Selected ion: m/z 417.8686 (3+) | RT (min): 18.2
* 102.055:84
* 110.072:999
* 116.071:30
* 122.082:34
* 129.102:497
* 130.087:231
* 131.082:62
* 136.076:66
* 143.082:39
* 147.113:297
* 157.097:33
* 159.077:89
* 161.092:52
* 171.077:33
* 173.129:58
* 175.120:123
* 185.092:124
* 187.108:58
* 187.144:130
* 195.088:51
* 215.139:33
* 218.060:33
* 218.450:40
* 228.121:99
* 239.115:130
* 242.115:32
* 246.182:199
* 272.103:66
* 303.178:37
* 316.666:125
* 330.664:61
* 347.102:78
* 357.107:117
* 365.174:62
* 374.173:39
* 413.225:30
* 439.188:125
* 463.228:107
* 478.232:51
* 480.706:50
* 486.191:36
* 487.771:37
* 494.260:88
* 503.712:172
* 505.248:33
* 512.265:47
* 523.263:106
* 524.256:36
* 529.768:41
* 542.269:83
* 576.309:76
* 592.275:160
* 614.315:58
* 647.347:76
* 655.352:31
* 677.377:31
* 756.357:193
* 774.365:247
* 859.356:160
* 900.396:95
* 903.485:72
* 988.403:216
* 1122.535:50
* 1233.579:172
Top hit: HTINGHNCEVK, near certain, 99%
Modified residues: none; Chemical formula: C51H82N18O17S; Bond coverage: 8 of 10; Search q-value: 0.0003; Protein's organism: Homo sapiens; Neutral mass: 1250.584 Da; Stretches of unproven order: H1-T2, N4-G5
Assigned peaks: 102.055: immonium E | 110.072: immonium H | 129.102: y1-H2O | 130.087: y1-NH3 | 147.113: y1 | 187.144: int. TI-CO | 195.088: int. GH | 215.139: int. TI | 218.060: int. NC | 239.115: b2 | 246.182: y2 | 330.664: b6++ | 347.102: int. NCE | 365.174: y6++ | 439.188: b8++ | 478.232: y4 | 503.712: b9++ | 505.248: b5-H2O | 523.263: b5 | 592.275: y5 | 756.357: b7-H2O | 774.365: b7 | 859.356: b8-H2O | 900.396: y8 | 988.403: b9-H2O

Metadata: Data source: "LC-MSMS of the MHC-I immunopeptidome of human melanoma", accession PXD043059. In terms of species, the sample is from Homo sapiens. Recorded for this sample: extract: MHC class I immunoprecipitated peptides. The peptides were measured without protease digestion. Which instrument? orbitrap.